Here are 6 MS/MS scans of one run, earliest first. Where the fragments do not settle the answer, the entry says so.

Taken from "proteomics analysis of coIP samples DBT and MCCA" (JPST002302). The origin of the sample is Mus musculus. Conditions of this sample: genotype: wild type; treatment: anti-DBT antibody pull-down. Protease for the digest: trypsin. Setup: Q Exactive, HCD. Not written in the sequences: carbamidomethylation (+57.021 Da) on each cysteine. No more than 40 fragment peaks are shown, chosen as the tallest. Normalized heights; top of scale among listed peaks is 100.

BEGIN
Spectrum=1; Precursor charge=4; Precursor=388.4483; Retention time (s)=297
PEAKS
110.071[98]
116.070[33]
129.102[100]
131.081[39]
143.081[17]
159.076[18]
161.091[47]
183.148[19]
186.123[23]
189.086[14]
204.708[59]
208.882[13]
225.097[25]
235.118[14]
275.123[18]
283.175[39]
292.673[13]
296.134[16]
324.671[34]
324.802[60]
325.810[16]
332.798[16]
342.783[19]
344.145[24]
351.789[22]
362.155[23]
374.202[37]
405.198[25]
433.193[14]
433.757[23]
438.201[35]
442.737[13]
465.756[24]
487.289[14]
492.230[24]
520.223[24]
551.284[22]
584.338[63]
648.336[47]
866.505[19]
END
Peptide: TSASHHPGKPLSGM[Oxidation]K - 0.90
Peak assignments: 129.10 [y1-H2O], 110.07 [immonium H], 584.34 [y6-CH4SO], 648.34 [y6], 161.09 [a2], 283.18 [int PGK], 374.20 [y4-CH4SO], 438.20 [y4], 324.67 [y6++], 344.15 [int SHH-H2O], 465.76 [y9++], 433.76 [y9-CH4SO++], 362.16 [int SHH], 551.28 [y5], 866.51 [y9-CH4SO], 296.13 [int ASH], 189.09 [b2], 433.19 [int ASHH], 487.29 [y5-CH4SO], 292.67 [y6-CH4SO++]

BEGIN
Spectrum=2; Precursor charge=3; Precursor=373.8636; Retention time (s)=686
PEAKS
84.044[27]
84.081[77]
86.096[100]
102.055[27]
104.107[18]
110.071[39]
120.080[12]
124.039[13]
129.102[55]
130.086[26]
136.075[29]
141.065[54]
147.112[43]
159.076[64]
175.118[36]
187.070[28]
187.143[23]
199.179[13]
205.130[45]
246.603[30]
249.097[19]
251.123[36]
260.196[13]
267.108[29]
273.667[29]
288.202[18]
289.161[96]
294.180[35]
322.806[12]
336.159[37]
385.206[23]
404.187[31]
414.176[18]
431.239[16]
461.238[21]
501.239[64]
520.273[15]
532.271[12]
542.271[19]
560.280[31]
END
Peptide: YKDLVPDNR - 0.99
Peak assignments: 86.10 [immonium L/I], 289.16 [y2], 84.08 [immonium K-NH3], 501.24 [y4], 251.12 [y4++], 175.12 [y1], 404.19 [y3], 136.08 [immonium Y], 520.27 [b4]

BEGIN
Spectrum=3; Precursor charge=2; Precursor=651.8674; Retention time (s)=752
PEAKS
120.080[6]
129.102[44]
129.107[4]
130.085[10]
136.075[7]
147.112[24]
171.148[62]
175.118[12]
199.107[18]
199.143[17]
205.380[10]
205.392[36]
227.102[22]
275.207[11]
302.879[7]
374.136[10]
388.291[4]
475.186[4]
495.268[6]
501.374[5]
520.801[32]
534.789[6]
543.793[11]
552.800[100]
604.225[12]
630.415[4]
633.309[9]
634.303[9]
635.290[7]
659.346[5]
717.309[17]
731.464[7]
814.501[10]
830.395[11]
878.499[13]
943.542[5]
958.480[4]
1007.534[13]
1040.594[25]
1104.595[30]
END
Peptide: VVPEM[Oxidation]TEILKK - 0.99
Peak assignments: 552.80 [y9++], 171.15 [a2], 129.10 [y1-H2O], 520.80 [y9-CH4SO++], 1104.60 [y9], 1040.59 [y9-CH4SO], 147.11 [y1], 227.10 [int PE], 199.11 [int PE-CO], 199.14 [b2], 717.31 [int PEM[Oxidation]TEI], 878.50 [y7], 1007.53 [y8], 604.23 [int PEM[Oxidation]TE], 543.79 [y9-H2O++], 275.21 [y2], 374.14 [int PEM[Oxidation]], 130.09 [y1-NH3], 814.50 [y7-CH4SO], 731.46 [y6], 495.27 [y8-H2O++], 943.54 [y8-CH4SO], 501.37 [y4], 388.29 [y3], 630.42 [y5], 475.19 [int PEM[Oxidation]T]

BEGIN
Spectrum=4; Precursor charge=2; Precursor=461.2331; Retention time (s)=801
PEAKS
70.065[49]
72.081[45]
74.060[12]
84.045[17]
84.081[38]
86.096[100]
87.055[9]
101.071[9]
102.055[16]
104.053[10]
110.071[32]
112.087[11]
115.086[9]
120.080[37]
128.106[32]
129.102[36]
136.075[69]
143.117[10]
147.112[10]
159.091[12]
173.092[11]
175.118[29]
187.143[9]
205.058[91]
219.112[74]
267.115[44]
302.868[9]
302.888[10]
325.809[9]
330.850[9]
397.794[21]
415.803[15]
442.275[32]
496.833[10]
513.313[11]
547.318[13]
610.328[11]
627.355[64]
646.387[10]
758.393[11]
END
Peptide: YMNAPLGR - 0.99
Peak assignments: 86.10 [immonium L/I], 136.08 [immonium Y], 627.36 [y6], 70.07 [immonium P], 267.12 [a2], 442.28 [y4], 175.12 [y1], 610.33 [y6-NH3], 112.09 [immonium R-NH3], 758.39 [y7], 513.31 [y5], 104.05 [immonium M], 87.06 [immonium N]

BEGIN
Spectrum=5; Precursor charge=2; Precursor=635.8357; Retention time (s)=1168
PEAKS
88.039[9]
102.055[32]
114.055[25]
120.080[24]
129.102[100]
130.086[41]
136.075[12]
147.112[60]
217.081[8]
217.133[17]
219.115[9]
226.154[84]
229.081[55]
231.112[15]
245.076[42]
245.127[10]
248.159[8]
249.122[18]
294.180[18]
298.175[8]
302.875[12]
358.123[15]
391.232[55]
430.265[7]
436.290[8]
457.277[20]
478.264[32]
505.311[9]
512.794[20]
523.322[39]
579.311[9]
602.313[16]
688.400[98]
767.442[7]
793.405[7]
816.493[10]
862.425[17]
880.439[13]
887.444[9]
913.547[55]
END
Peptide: [Acetyl]-ADEPKPISPFK - 0.99
Peak assignments: 129.10 [y1-H2O], 688.40 [y6], 226.15 [int PK], 147.11 [y1], 913.55 [y8], 391.23 [y3], 229.08 [b2], 245.08 [int DE], 130.09 [y1-NH3], 523.32 [int PKPIS], 478.26 [y4], 102.06 [immonium E], 114.06 [b1], 120.08 [immonium F], 457.28 [y8++], 512.79 [y9-H2O++], 294.18 [y2], 862.43 [b8-H2O], 217.13 [int PF-CO], 358.12 [b3], 880.44 [b8], 245.13 [int PF], 816.49 [y7], 579.31 [y10++], 88.04 [immonium D], 298.18 [int PIS], 217.08 [int DE-CO], 436.29 [int PKPI], 793.41 [b7]

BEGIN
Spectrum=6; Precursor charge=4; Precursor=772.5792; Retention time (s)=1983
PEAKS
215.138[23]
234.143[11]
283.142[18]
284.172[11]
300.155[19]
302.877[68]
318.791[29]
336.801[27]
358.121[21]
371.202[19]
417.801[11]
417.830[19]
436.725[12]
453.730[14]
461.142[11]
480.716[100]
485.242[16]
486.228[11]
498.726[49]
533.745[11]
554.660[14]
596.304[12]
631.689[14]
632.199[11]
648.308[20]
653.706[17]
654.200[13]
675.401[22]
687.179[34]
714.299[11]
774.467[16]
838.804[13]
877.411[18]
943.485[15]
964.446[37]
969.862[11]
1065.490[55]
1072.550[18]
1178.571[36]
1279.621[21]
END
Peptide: unknown